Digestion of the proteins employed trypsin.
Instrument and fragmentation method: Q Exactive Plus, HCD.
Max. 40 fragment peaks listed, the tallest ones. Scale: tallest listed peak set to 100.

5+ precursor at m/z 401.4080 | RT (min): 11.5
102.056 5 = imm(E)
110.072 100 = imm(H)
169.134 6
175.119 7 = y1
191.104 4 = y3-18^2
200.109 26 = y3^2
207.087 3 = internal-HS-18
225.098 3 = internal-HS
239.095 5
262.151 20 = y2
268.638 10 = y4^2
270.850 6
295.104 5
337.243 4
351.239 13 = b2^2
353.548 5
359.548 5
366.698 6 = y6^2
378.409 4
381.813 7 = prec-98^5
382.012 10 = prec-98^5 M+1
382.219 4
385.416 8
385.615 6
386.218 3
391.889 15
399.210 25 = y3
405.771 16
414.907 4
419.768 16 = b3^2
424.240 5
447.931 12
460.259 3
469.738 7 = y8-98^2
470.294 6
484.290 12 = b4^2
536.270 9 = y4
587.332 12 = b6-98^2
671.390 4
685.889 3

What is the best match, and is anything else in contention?
(tmt)-K(tmt)NHEHS(ph)PVHHSR - 0.99